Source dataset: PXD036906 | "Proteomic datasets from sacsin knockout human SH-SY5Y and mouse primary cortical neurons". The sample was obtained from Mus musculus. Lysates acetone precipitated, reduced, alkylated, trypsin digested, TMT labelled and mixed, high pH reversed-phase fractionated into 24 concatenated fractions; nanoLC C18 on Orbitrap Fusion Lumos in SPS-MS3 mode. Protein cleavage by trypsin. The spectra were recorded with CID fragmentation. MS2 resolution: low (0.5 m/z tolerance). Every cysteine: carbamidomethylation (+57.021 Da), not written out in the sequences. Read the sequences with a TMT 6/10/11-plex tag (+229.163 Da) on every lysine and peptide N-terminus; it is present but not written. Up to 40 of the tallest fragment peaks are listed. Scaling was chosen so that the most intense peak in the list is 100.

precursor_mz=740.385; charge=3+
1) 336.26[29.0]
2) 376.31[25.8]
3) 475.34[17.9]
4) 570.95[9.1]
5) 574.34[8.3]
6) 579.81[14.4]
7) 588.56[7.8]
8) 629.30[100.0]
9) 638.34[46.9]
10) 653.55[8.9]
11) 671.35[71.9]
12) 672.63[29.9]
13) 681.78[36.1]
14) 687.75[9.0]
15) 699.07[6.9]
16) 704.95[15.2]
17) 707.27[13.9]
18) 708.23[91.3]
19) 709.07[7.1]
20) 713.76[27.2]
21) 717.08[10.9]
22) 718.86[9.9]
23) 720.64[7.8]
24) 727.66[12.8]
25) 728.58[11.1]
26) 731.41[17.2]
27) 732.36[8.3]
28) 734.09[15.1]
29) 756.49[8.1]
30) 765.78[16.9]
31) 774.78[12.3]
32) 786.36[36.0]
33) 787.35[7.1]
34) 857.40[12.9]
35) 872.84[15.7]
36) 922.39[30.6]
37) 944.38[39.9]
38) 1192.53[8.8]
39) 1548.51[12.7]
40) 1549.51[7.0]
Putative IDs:
#1 TSN(deam)GDGPESTVSADPVVK, 80%
#2 another sequence or form, 20%
Matched peaks:
ion	m/z
y4 2+	336.26
y1	376.31
y2	475.34
y3	574.34
b10-H2O 2+	579.81
b10 2+	588.56
b11-H2O 2+	629.30
b11 2+	638.34
y4	671.35
b12-H2O 2+ or y11-NH3 2+	672.63
b12 2+	681.78
b13-H2O 2+	708.23
b13 2+	717.08
b14-H2O 2+	765.78
b14 2+	774.78
y5	786.36
y5 isotope	787.35
y6	857.40
b16 2+	872.84
b17 2+	922.39
y7	944.38
b14	1548.51
b14 isotope	1549.51